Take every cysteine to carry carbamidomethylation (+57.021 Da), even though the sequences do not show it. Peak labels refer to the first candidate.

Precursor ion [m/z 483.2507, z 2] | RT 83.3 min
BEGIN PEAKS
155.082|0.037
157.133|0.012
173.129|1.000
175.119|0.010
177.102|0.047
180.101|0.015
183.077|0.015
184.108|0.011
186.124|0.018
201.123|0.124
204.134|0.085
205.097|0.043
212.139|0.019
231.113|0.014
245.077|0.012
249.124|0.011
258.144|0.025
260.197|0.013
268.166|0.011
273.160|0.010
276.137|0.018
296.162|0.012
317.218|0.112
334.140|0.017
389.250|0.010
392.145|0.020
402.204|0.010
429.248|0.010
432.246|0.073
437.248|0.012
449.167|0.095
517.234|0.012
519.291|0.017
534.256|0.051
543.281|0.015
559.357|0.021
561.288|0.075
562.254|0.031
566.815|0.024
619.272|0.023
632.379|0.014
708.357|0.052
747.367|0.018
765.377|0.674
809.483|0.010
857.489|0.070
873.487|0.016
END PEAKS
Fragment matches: y2 204.134, y3 317.218, y4 432.246, y5 561.288, y6 708.357, y7 765.377, b2 201.123, b3 258.144, b5 534.256, y2-H2O 186.124, y5-H2O 543.281, y7-H2O 747.367, a2 173.129, int(GF-CO) 177.102, int(GF) 205.097, int(ED) 245.077, int(GFE) 334.140, int(FED) 392.145, int(GFED) 449.167
Match: SIGFEDLGK
Probability correct: 0.99
Could also be: nothing close
PTMs: none; Elemental formula: C43H68N10O15; Calculated monoisotopic mass: 964.4866 Da; Matched intensity: 84%; Backbone bonds with an ion: 6 of 8; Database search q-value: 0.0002; Protein: DNA-directed RNA polymerase subunit beta' (rpoC, O67763); Termini: one end was not made by the enzyme; Order taken from the database: S1-I2, G8-K9

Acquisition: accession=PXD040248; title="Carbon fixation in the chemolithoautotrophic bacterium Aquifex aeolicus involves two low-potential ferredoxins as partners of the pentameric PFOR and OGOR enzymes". Sample source (organism): Aquifex aeolicus. Experimental condition: strain: VF5; material: cells; medium: SME mineral medium with thiosulfate under H2/CO2; time: late exponential phase; extract: total protein extract (5% SDS), S-Trap digestion. The proteins underwent trypsin digestion. Recorded with HCD fragmentation (instrument: Q Exactive).